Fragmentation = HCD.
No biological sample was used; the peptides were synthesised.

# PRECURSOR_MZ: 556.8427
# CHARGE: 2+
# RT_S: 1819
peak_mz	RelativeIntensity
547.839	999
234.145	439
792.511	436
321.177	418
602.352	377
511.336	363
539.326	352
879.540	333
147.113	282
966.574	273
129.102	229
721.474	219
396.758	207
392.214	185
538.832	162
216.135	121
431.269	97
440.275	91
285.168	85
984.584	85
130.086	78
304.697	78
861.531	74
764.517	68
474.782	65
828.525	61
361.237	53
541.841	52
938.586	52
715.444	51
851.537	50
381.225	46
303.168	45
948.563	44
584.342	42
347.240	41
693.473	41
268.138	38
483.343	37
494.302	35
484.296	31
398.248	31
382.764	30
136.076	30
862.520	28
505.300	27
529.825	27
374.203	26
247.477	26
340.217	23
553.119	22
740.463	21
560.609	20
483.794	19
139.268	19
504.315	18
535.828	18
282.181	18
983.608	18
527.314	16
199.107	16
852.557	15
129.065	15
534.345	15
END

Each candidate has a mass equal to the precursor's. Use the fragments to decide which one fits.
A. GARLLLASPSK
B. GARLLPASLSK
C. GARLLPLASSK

Candidate C: GARLLPLASSK. Ion matches (b and y): 13 for A, 16 for B and 21 for C.

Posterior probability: 99%
Assignments: y1 147.113; y2 234.145; y3 321.177; y4 392.214; y5 505.300; y6 602.352; y7 715.444; y8 828.525; b2 129.065; b3 285.168; b4 398.248; b5 511.336; b6(2+) 304.697; b7 721.474; b7(2+) 361.237; b8 792.511; b8(2+) 396.758; b9 879.540; b9(2+) 440.275; b10 966.574; b10(2+) 483.794; y1-H2O 129.102; y1-NH3 130.086; y2-H2O 216.135; y3-H2O 303.168; y4-H2O 374.203; y6-H2O 584.342; y9-NH3(2+) 484.296; b3-NH3 268.138; b4-NH3 381.225; b9-H2O 861.531; b9-NH3 862.520; b9-H2O(2+) 431.269; b10-H2O 948.563; b10-H2O(2+) 474.782; a5 483.343; a8 764.517; p-H2O(2+) 547.839; int(PLA) 282.181